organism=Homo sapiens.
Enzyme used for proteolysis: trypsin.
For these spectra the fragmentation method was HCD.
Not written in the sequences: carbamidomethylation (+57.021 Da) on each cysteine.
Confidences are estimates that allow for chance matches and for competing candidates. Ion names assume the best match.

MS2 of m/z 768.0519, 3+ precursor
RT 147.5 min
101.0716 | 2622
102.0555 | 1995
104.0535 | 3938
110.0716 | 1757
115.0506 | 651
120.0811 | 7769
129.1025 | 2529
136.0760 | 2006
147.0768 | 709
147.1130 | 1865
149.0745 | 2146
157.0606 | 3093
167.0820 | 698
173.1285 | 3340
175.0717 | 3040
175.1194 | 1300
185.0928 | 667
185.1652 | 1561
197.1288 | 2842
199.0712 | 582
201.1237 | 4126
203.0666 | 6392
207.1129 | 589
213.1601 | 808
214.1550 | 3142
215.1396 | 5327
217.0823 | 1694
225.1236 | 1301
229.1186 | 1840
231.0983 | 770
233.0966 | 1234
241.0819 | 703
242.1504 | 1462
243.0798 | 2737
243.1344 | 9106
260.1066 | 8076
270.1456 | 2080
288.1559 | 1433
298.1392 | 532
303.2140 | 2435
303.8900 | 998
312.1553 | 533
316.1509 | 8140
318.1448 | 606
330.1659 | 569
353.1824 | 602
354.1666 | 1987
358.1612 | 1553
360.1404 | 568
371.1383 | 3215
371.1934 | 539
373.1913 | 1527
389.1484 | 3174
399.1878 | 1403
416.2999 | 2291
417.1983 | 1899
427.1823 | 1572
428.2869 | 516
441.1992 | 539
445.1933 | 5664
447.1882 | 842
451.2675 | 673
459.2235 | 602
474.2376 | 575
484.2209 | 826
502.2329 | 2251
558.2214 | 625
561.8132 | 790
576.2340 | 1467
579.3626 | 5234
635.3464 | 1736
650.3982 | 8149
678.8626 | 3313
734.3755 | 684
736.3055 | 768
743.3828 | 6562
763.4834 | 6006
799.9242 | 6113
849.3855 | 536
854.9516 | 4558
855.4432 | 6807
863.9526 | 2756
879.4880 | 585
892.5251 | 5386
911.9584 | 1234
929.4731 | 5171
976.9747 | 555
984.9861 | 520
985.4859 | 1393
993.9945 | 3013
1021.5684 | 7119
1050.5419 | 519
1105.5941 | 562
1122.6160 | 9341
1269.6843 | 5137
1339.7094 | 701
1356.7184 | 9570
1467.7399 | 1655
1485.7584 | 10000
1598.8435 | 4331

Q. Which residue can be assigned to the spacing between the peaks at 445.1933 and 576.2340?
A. Gap of 131.0407 observed, consistent with residue mass 131.0405 for methionine (M).

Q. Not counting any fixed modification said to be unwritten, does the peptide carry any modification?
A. No, there is none to report.

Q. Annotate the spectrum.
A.
m/z 147.11: y_1
m/z 303.21: y_2
m/z 416.30: y_3
m/z 579.36: y_4
m/z 650.40: y_5
m/z 763.48: y_6
m/z 892.53: y_7
m/z 1021.57: y_8
m/z 1122.62: y_9
m/z 561.81: y_9 2+
m/z 1269.68: y_10
m/z 635.35: y_10 2+
m/z 1356.72: y_11
m/z 678.86: y_11 2+
m/z 1485.76: y_12
m/z 743.38: y_12 2+
m/z 1598.84: y_13
m/z 799.92: y_13 2+
m/z 863.95: y_14 2+
m/z 929.47: y_15 2+
m/z 993.99: y_16 2+
m/z 1050.54: y_17 2+
m/z 203.07: b_2
m/z 316.15: b_3
m/z 445.19: b_4
m/z 576.23: b_5
m/z 129.10: y_1-H2O
m/z 1105.59: y_9-NH3
m/z 1467.74: y_12-H2O
m/z 734.38: y_12-H2O 2+
m/z 854.95: y_14-H2O 2+
m/z 855.44: y_14-NH3 2+
m/z 984.99: y_16-H2O 2+
m/z 985.49: y_16-NH3 2+
m/z 298.14: b_3-H2O
m/z 427.18: b_4-H2O
m/z 558.22: b_5-H2O
m/z 175.07: a_2
m/z 288.16: a_3
m/z 417.20: a_4
m/z 199.07: internal ES-H2O
m/z 201.12: internal DL-CO
m/z 214.16: internal QI-CO
m/z 215.14: internal LE-CO
m/z 217.08: internal ES
m/z 225.12: internal LE-H2O
m/z 229.12: internal DL
m/z 231.10: internal TE
m/z 242.15: internal QI
m/z 243.13: internal LE
m/z 260.11: internal MQ
m/z 312.16: internal IES-H2O
m/z 330.17: internal IES
m/z 353.18: internal QIE-H2O
m/z 358.16: internal DLE
m/z 360.14: internal TEE
m/z 371.14: internal EMQ-H2O
m/z 371.19: internal QIE
m/z 373.19: internal MQI
m/z 389.15: internal EMQ
m/z 502.23: internal LEMQ
m/z 101.07: imm(Q)
m/z 102.06: imm(E)
m/z 104.05: imm(M)
m/z 120.08: imm(F)
m/z 136.08: imm(Y)

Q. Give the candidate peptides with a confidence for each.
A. SDLEMQIESFTEELAYLRK
Match confidence: high

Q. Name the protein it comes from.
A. Keratin, type I cytoskeletal 24 (KRT24, Q2M2I5), residues 263 to 281.

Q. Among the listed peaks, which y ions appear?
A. y1, y2, y3, y4, y5, y6, y7, y8, y9, y10, y11, y12, y13, y14, y15, y16 and y17.